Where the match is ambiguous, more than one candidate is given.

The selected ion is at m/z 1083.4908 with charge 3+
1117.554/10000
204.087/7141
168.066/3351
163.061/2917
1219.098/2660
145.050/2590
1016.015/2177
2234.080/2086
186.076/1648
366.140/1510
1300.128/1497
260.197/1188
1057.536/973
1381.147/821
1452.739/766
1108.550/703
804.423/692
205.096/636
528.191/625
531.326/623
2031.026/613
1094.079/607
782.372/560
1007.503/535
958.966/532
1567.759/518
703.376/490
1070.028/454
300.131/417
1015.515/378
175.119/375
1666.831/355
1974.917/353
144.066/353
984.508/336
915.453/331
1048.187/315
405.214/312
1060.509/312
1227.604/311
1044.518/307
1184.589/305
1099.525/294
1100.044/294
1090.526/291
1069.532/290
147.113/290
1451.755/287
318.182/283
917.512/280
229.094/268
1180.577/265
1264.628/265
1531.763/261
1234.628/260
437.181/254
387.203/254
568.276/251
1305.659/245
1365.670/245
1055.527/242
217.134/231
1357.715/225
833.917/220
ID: FGLSYVDFAN[+1216.4229]ITGDRDLK via the M+1 peak
Assignment confidence: 90%
Modifications: an N-glycan of composition HexNAc2Hex5 on N10 | Explained intensity: 68% | Cleavages seen: 11 of 17 | Observed mass: 3247.451 Da (M+1 peak) | Stretches of unproven order: F1-G2, V6-D7, F8-N10, G13-D14, R15-D16
Annotation: 144.066 is HexNAc fragment oxonium; 147.113 is y1; 168.066 is HexNAc-2H2O oxonium; 186.076 is HexNAc-H2O oxonium; 204.087 is HexNAc oxonium; 205.096 is b2; 260.197 is y2; 318.182 is b3; 366.140 is HexHexNAc oxonium; 387.203 is b4-H2O; 405.214 is b4; 528.191 is Hex2HexNAc oxonium; 531.326 is y4; 568.276 is b5; 703.376 is y6; 782.372 is b7; 804.423 is y7; 917.512 is y8; 1016.015 is Y0++; 1117.554 is Y1++; 1219.098 is Y2++; 1227.604 is b11; 1300.128 is Y3++; 1381.147 is Y4++; 2031.026 is Y0; 2234.080 is Y1

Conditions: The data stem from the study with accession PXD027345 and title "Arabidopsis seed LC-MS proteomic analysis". Origin (species): Arabidopsis thaliana. The study follows total protein levels in Arabidopsis seeds at five physiological stages of germination: dry seed and 6, 26, 48 and 72 hours after imbibition, each in three biological replicates. The proteome was compared with total and polysome-associated mRNA from the same extracts to test whether changes in polysome association precede changes in protein abundance. Conditions of this sample: strain: Columbia-0; material: germinating seeds; genotype: wild type; extract: total protein, chloroform/methanol precipitation, tryptic digest. Peptides were generated by digestion with trypsin. Fragment spectra were generated by HCD and measured on Q Exactive HF.